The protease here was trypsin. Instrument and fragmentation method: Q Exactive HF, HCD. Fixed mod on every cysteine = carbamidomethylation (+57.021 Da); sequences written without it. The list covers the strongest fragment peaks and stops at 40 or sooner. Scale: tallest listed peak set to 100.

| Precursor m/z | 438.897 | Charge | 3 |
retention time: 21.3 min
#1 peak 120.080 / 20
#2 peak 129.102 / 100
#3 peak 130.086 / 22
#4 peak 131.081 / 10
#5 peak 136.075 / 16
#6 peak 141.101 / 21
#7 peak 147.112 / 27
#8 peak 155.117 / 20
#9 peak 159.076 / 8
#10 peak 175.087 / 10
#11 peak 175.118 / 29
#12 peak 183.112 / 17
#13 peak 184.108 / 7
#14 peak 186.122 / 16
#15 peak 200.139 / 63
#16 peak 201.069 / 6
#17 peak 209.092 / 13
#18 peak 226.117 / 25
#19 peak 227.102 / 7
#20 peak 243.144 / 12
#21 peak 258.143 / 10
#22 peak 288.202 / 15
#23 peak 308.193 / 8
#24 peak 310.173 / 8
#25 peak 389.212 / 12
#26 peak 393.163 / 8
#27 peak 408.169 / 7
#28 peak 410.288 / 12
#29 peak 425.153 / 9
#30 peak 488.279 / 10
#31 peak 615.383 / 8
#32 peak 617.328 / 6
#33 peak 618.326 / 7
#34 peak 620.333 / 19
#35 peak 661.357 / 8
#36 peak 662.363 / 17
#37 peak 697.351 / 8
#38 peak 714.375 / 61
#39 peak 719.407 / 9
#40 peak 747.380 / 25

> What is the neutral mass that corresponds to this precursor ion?
Neutral mass = 3 × (m/z − 1.00728) = 1313.669 Da.

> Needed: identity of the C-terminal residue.
Lysine, written K.

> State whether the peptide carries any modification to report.
No.

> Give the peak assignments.
147.112 = y1 +K, 389.212 = y3 +NQ, 488.279 = y4 +V, 617.328 = y5 +E, 714.375 = y6 +P, 129.102 = y1-H2O, 130.086 = y1-NH3, 258.143 = y2-NH3, 697.351 = y6-NH3, 200.139 = a2

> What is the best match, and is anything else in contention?
1. NIMNKPEVNQK, probability 99%

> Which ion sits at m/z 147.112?
That peak, m/z 147.112, is y1: the last residue (K), charge 1+.